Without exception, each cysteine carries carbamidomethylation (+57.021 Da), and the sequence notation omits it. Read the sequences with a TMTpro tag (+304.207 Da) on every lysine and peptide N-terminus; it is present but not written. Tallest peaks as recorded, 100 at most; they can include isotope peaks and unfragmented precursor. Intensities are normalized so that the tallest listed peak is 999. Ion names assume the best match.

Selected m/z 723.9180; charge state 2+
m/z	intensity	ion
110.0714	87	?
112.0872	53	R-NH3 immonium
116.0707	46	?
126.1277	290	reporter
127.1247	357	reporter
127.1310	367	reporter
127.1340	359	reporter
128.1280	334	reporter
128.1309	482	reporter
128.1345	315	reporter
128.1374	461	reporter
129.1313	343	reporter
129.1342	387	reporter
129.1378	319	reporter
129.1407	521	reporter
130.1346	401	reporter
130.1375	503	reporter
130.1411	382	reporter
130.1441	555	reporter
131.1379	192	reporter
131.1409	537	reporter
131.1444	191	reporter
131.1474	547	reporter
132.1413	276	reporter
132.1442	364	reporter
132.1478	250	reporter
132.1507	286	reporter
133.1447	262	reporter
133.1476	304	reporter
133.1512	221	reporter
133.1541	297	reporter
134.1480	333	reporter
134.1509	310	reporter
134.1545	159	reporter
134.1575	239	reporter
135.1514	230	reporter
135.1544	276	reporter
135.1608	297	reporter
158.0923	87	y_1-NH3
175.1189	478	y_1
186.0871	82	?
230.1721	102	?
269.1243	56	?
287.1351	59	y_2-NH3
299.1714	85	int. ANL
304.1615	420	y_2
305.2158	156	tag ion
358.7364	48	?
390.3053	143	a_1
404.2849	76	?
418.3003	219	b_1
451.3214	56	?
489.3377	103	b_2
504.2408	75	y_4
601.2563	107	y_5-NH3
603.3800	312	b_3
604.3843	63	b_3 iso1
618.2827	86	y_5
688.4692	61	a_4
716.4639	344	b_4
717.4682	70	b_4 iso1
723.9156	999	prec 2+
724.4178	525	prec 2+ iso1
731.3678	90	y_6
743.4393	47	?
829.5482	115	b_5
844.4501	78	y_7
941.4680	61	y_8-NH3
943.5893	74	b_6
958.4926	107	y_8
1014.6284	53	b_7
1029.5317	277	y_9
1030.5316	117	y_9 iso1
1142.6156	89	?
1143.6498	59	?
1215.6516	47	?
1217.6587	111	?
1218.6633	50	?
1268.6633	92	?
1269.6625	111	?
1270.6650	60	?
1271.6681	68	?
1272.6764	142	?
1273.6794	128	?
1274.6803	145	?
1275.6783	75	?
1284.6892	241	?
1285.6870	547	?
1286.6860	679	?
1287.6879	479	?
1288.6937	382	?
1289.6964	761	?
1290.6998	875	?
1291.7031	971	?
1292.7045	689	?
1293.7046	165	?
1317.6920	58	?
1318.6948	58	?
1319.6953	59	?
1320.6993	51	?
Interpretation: LANLINAEER
Confidence: confident
Chemical formula: C56[13C]7H108N16[15N]2O20 | Explained intensity: 69% | Cleavages seen: 9 of 9 | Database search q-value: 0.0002 | From protein: DNA mismatch repair protein Msh6 (MSH6, P52701) | Residues: 1015-1024 | Organism: Homo sapiens | Observed mass: 1445.821 Da | Residues the ladder does not order: none

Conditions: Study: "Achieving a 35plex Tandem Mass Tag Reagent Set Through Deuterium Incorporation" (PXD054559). Biological source: Homo sapiens. Sample conditions: material: cells. The peptides result from digestion with trypsin. Which fragmentation method? HCD.